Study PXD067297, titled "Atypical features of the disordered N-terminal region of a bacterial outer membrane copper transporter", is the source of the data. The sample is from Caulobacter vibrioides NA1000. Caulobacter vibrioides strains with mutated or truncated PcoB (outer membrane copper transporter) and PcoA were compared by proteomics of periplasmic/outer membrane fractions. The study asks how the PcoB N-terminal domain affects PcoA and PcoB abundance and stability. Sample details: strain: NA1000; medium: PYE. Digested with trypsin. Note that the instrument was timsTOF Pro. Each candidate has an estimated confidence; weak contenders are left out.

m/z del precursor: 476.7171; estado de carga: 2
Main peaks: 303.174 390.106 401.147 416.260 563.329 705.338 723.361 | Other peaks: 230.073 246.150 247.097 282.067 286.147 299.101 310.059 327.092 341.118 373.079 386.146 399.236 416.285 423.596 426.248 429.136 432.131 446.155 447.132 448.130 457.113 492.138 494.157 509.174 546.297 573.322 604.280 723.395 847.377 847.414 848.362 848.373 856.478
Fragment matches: b2 (230.073) | y3-NH3 (286.147) | y3 (303.174) | b3-NH3 (373.079) | b3 (390.106) | y4-NH3 (399.236) | y4 (416.260) | y5-NH3 (546.297) | y5 (563.329) | y6 (723.361)
Ranking:
1) DNC(+57.02)FIGAR | 99%
Modified residues: carbamidomethylation on C3
Molecular formula: C39H61N13O13S
Calculated mass: 951.4233 Da
Explained intensity: 64%
Protein: 2,3,4,5-tetrahydropyridine-2,6-dicarboxylate N-succinyltransferase (dapD, Q9ABE7)
Position in protein: 184-191
Order taken from the database: D1-N2, G6-R8